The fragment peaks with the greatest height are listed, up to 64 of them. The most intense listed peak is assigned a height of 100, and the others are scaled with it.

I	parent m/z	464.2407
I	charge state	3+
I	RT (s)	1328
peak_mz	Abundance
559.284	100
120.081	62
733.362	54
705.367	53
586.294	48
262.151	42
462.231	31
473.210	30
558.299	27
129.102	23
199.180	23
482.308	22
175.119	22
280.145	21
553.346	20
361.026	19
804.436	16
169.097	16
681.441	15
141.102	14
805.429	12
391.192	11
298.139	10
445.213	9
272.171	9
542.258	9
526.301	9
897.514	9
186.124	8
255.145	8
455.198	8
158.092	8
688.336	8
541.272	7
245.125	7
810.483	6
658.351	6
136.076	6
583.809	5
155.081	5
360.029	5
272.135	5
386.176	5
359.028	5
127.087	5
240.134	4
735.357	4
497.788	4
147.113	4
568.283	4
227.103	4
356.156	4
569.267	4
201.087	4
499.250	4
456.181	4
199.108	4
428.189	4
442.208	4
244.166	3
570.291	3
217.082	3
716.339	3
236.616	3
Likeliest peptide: RDNSLFVPAESR - almost certain
Modifications: none | Molecular formula: C59H95N19O20 | Theoretical neutral mass: 1389.7001 Da | Error: +0.1 ppm | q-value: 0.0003 | Measured neutral mass: 1389.700 Da | Order taken from the database: R1-D2
Explained peaks: Imm-F (120.081), internal-PA-CO (141.102), y1-NH3 (158.092), internal-PA (169.097), y1 (175.119), internal-AE (201.087), internal-ES (217.082), y2-NH3 (245.125), y2 (262.151), b2 (272.135), y5++ (280.145), internal-PAE (298.139), b3 (386.176), y3 (391.192), a4 (445.213), b4-H2O (455.198), b4-NH3 (456.181), y4 (462.231), b4 (473.210), y5-H2O (541.272), y5-NH3 (542.258), a5 (558.299), y5 (559.284), b5-H2O (568.283), b5-NH3 (569.267), b5 (586.294), y6 (658.351), a6 (705.367), b6-NH3 (716.339), b6 (733.362)

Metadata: Experimental condition: organism: Alternaria alternata; material: resting conidia. Digested with trypsin. Mass spectrometer used: Q Exactive.